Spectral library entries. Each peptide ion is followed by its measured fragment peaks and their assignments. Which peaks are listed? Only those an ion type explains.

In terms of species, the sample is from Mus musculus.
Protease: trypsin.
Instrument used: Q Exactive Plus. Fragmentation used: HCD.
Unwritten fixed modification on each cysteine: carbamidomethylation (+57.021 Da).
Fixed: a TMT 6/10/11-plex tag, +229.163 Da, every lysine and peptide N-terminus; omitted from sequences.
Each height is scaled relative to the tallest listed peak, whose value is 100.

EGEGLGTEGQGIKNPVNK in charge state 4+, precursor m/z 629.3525
101.071 7 immonium Q
102.055 11 immonium E
141.065 10 internal GT-H2O
158.092 5 internal GQ-CO
159.076 5 internal GT
169.060 6 internal GE-H2O
169.133 15 internal PV-CO
186.087 10 internal GQ
187.071 5 internal GE
197.128 5 internal PV
213.086 4 internal TE-H2O
230.170 100 tag ion
231.096 5 internal TE
343.722 5 y4^2+
359.212 7 b1
376.274 34 y1
416.232 6 b2
472.306 11 y2-H2O
473.288 5 y2-NH3
490.317 70 y2
517.281 18 a3
528.368 7 internal GIK
545.275 17 b3
579.373 18 y6^2+
584.285 4 b4-H2O
589.386 11 y3
602.296 53 b4
635.914 4 y7^2+
636.414 5 y7^2+ M+1
642.412 9 internal GIKN
664.425 24 y8^2+
686.437 26 y4
687.385 15 a5
715.380 27 b5
719.939 5 y9-NH3^2+
728.451 4 y9^2+
728.954 6 y9^2+ M+1
748.449 4 y10-NH3^2+
756.964 15 y10^2+
772.400 25 b6
800.479 8 y5
821.482 4 y11^2+
821.984 4 y11^2+ M+1
855.437 8 b7-H2O
873.445 9 b7
914.989 6 b14^2+
915.494 9 b14^2+ M+1
1002.483 6 b8
Estimated confidence: 0.90

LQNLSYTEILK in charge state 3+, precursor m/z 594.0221
102.055 8 immonium E
136.075 74 immonium Y
173.127 3 internal LS-CO
201.122 2 internal LS
203.102 6 internal TE-CO
213.086 6 internal TE-H2O
223.107 8 internal SY-CO
230.169 48 tag ion
231.096 16 internal TE
237.122 4 internal YT-CO
245.181 2 y2^2+
247.106 14 internal YT-H2O
251.101 2 internal SY
265.116 3 internal YT
315.258 5 a1
334.138 10 internal SYT-H2O
343.252 18 b1
352.148 2 internal SYT
359.247 2 y1-NH3
376.273 100 y1
443.316 2 a2
471.310 22 b2
489.357 88 y2
557.357 6 a3
585.351 50 b3
602.441 30 y3
670.442 12 a4
698.436 28 b4
713.472 2 y4-H2O
731.482 10 y4
757.475 5 a5
767.456 25 b5-H2O
785.467 36 b5
832.528 9 y5
920.531 4 a6
930.522 4 b6-H2O
948.528 6 b6
1031.568 7 b7-H2O
1049.572 5 b7
1160.602 2 b8-H2O
1178.620 7 b8
Estimated confidence: 0.99

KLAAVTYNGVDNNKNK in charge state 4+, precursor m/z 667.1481
136.075 21 immonium Y
230.169 100 tag ion
278.112 2 internal YN
294.216 15 b1^2+
350.758 19 b2^2+
376.274 17 y1
386.276 55 b3^2+
421.795 69 b4^2+
424.291 4 y3^2+
471.330 49 b5^2+
473.295 2 y2-NH3
481.312 9 y4^2+
490.317 15 y2
512.848 16 b6-H2O^2+
521.853 42 b6^2+
529.819 2 y5-NH3^2+
538.333 46 y5^2+
587.425 9 b1
594.379 3 b7-H2O^2+
595.846 16 y6^2+
603.383 12 b7^2+
645.378 7 y7^2+
660.405 12 b8^2+
660.902 12 b8^2+ M+1
662.639 6 precursor-H2O^4+
662.892 26 precursor-NH3^4+
663.143 21 precursor-NH3^4+ M+1
673.890 31 y8^2+
688.915 14 b9^2+
700.510 4 b2
722.398 7 y9-NH3^2+
730.911 20 y9^2+
771.544 8 b3
787.450 2 b11-NH3^2+
795.960 11 b11^2+
812.440 8 y10^2+
812.938 9 y10^2+ M+1
842.578 9 b4
847.573 2 y3
862.966 19 y11^2+
912.497 6 y12^2+
941.652 9 b5
948.016 3 y13^2+
983.535 3 y14^2+
1042.695 4 b6
Estimated confidence: 0.99